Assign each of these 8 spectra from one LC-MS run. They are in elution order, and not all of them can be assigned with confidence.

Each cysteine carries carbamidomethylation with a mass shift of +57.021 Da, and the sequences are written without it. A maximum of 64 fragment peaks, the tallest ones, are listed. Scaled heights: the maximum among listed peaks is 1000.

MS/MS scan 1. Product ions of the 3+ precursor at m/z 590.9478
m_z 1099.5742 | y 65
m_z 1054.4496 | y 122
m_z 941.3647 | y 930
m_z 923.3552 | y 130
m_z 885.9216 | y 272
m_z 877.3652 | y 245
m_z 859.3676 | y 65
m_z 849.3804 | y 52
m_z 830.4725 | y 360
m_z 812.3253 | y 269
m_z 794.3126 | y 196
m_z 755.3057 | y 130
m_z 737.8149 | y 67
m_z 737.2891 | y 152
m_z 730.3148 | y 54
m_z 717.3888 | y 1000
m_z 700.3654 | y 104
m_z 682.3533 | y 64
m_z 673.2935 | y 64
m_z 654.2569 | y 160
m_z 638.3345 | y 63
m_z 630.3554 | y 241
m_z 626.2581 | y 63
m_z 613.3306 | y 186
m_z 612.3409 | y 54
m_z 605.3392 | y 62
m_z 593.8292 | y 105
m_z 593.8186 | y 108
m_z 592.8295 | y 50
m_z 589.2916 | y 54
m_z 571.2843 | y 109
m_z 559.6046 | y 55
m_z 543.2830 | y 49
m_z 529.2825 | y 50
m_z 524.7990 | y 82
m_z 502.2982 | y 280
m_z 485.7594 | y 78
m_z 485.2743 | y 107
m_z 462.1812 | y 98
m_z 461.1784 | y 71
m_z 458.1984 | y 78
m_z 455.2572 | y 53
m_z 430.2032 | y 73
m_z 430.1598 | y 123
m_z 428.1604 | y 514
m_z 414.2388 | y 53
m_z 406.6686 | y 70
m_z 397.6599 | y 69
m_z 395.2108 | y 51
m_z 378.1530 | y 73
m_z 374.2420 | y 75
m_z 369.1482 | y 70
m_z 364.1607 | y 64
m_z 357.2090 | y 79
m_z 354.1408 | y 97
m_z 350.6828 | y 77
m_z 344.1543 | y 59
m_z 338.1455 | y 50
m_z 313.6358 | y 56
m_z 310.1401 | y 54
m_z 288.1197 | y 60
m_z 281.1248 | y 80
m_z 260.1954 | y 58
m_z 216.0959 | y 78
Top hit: HE[+14.0157]M[+15.9949]PETGELSQQNIK (90%)
Bond coverage: 11 of 14
Stretches of unproven order: H1-E2, P4-E5, I14-K15
Ions assigned: SQ internal 216.0959, y2 260.1954, b2 281.1248, ETG internal 288.1197, SQQ internal 344.1543, y6-NH3^2 350.6828, y3-NH3 357.2090, b3-CH4SO 364.1607, b6-H2O^2 369.1482, y3 374.2420, b6^2 378.1530, b7-H2O^2 397.6599, b7^2 406.6686, b3 428.1604, SQQN internal 458.1984, b8-H2O^2 462.1812, y4-NH3 485.2743, y4 502.2982, y5-NH3 613.3306, a5 626.2581, y5 630.3554, b5 654.2569, y6-NH3 700.3654, y6 717.3888, b6-H2O 737.2891, b6 755.3057, b7-H2O 794.3126, b7 812.3253, y7 830.4725, b8-CH4SO 877.3652, precursor^2 885.9216, b8-H2O 923.3552, b8 941.3647, b9 1054.4496, y10-H2O 1099.5742

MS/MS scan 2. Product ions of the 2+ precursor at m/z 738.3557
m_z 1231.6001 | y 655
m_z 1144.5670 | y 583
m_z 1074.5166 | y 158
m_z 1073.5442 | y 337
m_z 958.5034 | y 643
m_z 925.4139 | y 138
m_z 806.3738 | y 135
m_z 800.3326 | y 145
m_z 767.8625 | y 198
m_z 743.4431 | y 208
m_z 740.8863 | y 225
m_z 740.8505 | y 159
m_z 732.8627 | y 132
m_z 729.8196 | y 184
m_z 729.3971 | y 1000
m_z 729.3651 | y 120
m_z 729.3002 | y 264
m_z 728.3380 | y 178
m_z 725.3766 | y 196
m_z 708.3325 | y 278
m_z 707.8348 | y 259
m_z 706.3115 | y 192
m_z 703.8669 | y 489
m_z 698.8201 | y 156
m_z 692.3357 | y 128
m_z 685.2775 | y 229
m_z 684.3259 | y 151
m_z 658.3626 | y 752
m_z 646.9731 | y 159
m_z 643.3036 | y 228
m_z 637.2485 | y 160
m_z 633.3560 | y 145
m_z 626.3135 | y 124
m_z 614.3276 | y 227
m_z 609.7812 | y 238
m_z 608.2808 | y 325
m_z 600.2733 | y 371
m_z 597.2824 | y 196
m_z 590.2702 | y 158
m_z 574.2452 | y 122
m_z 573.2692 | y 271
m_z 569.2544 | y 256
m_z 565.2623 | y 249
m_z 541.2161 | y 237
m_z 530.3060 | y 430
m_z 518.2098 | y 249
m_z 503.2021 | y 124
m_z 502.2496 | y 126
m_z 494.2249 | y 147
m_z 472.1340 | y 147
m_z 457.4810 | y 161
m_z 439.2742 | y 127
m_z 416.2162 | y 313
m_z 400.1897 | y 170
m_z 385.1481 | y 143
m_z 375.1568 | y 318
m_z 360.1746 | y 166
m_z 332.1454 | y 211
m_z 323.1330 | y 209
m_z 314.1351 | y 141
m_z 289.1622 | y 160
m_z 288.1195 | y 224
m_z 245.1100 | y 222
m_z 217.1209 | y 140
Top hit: [+42.0106]-TTSADTQAQLQNR (85%); another sequence or form (15%)
Bond coverage: 8 of 12
Stretches of unproven order: T1-T2, T6-Q7, L10-Q11, N12-R13
Ions assigned: a2 217.1209, b2 245.1100, ADT internal 288.1195, y2 289.1622, b3-H2O 314.1351, b3 332.1454, y3-NH3 400.1897, b5 518.2098, y4 530.3060, y5 658.3626, b7-H2O 729.3002, y6 729.3971, b8-H2O 800.3326, y8 958.5034, y9 1073.5442, y10 1144.5670, y11 1231.6001

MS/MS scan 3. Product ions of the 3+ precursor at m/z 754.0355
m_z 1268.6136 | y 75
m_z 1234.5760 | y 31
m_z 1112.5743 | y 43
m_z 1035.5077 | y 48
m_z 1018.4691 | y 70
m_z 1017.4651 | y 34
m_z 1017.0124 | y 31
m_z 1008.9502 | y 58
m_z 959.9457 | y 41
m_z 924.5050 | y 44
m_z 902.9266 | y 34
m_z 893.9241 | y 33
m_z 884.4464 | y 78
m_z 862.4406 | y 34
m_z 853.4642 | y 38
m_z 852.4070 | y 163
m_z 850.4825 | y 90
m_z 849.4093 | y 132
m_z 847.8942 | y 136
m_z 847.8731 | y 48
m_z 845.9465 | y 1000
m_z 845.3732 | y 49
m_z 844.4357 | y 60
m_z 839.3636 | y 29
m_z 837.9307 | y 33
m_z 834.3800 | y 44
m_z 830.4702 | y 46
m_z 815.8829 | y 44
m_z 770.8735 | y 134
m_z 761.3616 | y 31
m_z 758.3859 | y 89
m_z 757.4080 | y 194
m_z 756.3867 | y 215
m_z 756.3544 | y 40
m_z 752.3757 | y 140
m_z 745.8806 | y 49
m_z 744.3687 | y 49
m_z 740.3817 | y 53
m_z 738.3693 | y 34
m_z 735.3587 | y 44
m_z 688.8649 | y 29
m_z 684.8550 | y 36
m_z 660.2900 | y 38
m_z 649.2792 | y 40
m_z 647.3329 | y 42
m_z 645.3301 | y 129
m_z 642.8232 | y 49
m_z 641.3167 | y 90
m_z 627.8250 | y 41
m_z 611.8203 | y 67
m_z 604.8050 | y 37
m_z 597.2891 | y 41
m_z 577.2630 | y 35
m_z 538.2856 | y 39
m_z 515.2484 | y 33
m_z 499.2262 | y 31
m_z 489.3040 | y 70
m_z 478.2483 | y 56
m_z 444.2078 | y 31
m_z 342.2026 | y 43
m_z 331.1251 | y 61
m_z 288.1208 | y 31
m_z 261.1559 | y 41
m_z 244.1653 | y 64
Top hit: ILDNTYGN[+0.9840]GTANTALVYHHGK (95%)
Bond coverage: 11 of 20
Stretches of unproven order: G7-N8, G9-T13, H18-K21
Ions assigned: b3 342.2026, y4 478.2483, y5 641.3167, y12-H2O^2 647.3329, y13^2 684.8550, y6 740.3817, y15^2 770.8735, y16^2 852.4070, y7 853.4642, y17-H2O^2 893.9241, y17^2 902.9266, y8 924.5050, y18^2 959.9457, y19-NH3^2 1008.9502, y19^2 1017.4651

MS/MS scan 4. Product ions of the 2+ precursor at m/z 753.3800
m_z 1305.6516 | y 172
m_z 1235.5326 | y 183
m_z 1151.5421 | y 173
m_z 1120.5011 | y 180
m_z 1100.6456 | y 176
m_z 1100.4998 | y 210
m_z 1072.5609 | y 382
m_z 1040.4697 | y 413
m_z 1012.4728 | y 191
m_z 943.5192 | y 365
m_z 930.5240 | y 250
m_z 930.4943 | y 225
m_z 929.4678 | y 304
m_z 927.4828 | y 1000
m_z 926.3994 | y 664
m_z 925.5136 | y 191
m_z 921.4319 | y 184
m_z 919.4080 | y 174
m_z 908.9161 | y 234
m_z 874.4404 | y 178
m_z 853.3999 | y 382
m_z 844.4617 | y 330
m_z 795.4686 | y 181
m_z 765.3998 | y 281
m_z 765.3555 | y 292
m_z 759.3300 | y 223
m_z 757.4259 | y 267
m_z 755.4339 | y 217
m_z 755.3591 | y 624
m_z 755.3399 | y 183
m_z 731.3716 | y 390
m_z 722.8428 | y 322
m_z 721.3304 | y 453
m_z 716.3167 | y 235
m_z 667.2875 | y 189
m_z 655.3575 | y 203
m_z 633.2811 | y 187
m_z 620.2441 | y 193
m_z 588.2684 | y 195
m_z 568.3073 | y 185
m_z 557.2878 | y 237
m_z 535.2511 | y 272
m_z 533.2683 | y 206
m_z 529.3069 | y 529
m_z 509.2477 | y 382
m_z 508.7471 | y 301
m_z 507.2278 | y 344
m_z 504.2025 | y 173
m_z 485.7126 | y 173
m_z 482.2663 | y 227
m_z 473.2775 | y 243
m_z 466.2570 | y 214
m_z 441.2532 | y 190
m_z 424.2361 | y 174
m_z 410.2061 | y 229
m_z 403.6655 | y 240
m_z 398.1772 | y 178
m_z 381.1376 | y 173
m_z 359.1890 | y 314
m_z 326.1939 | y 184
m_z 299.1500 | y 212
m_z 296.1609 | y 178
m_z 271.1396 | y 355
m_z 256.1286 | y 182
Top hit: AQAYEVLSDPEKR (80%); another sequence or form (20%)
Ions assigned: b3 271.1396, y4 529.3069, y6 731.3716, y8-H2O 925.5136, y8 943.5192, y9 1072.5609

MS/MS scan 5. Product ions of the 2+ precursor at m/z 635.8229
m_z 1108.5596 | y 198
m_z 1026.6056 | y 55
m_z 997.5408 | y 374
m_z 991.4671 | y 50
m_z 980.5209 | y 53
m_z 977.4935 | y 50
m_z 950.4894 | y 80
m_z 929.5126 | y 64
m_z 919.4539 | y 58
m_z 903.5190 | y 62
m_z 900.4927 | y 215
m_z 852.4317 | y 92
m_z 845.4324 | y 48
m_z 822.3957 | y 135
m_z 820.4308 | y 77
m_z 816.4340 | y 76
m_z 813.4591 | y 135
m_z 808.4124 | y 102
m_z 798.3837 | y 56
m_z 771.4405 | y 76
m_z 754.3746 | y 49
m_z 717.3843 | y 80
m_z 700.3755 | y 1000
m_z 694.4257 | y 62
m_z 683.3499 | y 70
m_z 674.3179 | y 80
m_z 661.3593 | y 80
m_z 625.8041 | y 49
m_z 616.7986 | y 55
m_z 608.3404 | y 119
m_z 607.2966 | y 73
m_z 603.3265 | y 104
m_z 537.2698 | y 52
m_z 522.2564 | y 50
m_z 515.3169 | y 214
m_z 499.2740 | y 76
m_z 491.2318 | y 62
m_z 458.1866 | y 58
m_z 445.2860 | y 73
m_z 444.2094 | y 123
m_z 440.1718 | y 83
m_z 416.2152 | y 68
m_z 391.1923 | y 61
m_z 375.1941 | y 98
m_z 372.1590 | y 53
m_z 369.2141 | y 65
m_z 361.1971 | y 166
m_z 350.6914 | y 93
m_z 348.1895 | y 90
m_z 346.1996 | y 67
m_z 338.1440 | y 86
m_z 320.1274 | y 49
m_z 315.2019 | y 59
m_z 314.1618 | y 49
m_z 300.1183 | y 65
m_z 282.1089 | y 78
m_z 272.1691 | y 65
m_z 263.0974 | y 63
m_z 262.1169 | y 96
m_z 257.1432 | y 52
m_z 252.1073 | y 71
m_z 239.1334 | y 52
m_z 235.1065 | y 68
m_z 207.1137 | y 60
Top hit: SADPSLPLEWR (99%)
Bond coverage: 6 of 10
Peptide ends: one end was not made by the enzyme
Stretches of unproven order: S1-D3, L8-E9, W10-R11
Ions assigned: DPS-H2O internal 282.1089, DPS internal 300.1183, y5^2 350.6914, y2 361.1971, b5-H2O 440.1718, b5 458.1866, y8^2 499.2740, y4 603.3265, y5-NH3 683.3499, y5 700.3755, y6 813.4591, y7 900.4927, y8-NH3 980.5209, y8 997.5408

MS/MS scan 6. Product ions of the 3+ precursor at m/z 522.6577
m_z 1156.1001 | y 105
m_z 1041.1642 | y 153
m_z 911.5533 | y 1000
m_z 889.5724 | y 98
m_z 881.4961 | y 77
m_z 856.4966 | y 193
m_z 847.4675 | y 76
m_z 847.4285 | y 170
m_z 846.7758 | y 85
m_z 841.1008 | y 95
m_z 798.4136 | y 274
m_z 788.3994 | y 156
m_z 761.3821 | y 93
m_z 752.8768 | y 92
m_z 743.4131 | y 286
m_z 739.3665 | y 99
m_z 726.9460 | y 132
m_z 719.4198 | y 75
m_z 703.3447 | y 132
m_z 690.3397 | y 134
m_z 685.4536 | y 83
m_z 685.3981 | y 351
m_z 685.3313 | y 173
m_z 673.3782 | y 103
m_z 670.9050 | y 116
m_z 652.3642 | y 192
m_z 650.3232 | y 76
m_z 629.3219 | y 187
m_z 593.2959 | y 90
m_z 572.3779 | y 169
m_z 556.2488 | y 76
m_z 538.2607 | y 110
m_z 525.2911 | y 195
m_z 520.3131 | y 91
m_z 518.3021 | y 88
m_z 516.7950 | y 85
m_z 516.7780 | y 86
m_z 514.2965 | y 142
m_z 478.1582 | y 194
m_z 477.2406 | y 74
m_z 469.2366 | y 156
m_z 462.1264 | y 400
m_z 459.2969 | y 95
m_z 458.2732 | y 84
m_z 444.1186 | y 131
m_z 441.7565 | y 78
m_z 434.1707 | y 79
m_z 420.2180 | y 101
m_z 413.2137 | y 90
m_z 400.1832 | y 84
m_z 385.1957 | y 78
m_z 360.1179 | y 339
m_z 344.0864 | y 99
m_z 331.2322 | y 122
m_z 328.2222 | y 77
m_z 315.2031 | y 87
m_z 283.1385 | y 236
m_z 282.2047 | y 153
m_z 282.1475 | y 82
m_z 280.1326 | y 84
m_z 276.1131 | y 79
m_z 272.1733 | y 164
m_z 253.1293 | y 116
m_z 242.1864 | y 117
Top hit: ILNSVKPELLQALK (90%)
Bond coverage: 6 of 13
Peptide ends: one end was not made by the enzyme
Stretches of unproven order: L2-K6, P7-E8, A12-K14
Ions assigned: y2-H2O 242.1864, y3 331.2322, y4 459.2969, y5 572.3779, y6 685.4536, y13^2 726.9460, b8 881.4961, y8 911.5533

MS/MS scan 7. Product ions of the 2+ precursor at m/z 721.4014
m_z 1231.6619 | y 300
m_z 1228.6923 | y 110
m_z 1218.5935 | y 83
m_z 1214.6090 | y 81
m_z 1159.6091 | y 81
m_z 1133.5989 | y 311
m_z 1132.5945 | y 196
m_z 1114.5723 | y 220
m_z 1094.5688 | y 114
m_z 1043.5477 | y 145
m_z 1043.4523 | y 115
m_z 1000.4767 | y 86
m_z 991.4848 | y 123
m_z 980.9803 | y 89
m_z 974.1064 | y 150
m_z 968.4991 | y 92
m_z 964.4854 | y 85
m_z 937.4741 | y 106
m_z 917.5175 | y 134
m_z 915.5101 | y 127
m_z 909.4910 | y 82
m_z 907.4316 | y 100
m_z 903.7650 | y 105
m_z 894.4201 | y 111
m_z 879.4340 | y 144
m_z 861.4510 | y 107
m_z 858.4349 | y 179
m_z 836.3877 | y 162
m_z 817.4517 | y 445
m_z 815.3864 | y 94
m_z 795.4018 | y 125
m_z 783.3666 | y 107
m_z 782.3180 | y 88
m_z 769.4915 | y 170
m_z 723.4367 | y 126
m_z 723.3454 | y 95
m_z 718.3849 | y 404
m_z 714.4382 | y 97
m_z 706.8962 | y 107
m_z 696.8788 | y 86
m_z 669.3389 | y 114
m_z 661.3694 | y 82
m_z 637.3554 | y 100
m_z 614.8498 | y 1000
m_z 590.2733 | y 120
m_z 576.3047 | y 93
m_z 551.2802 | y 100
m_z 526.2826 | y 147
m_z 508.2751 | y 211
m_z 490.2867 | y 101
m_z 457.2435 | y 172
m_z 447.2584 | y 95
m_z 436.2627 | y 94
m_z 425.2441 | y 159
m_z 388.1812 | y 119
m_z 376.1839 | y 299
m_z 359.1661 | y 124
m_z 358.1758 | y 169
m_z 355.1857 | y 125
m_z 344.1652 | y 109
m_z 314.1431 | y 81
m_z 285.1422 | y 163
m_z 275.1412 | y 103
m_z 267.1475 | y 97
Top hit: [+26.0157]-LAVDTVVTNLQSR (90%)
Bond coverage: 5 of 12
Stretches of unproven order: L1-A2, D4-T5, T8-R13
Ions assigned: TNLQ internal 457.2435, b5-H2O 508.2751, b5 526.2826, y6 718.3849, y7 817.4517, y10 1132.5945, y11 1231.6619

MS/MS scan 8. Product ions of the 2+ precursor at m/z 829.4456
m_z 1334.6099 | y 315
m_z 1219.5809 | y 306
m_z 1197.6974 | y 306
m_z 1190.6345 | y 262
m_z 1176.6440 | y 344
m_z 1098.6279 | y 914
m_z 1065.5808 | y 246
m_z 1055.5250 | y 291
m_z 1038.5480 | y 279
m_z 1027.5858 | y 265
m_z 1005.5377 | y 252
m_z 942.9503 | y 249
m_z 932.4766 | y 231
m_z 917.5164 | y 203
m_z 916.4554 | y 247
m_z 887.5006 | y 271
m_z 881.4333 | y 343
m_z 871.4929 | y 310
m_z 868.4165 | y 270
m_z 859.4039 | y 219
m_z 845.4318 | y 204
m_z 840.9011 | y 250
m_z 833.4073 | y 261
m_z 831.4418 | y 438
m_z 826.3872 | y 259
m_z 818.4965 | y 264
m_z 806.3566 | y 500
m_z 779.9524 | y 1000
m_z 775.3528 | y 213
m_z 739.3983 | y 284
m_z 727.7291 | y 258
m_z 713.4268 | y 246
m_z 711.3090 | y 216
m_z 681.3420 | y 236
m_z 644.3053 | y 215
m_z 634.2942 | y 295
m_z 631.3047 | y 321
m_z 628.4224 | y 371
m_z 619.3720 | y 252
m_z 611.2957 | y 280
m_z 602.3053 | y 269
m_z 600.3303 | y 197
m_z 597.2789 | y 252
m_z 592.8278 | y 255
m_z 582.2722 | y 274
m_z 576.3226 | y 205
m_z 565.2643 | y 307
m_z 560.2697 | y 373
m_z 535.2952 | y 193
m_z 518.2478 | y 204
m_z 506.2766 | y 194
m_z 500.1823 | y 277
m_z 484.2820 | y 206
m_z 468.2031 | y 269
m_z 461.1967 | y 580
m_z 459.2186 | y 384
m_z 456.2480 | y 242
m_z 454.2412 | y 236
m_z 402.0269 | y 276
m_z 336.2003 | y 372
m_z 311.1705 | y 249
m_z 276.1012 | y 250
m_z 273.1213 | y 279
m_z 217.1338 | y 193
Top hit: [+26.0157]-FASEVAGVQDLGILGR (40%); another sequence or form (60%)
Ions assigned: a2 217.1338, b4 461.1967, b5 560.2697, y6 628.4224, b6 631.3047, y8 871.4929, y10 1027.5858, y11 1098.6279, y12 1197.6974

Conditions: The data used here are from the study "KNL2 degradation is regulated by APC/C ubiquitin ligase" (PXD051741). This sample is of Arabidopsis thaliana origin. The sample: extract: IgG bead affinity purification, in-gel tryptic digest. The digesting enzyme was trypsin. Analysis was carried out on maXis.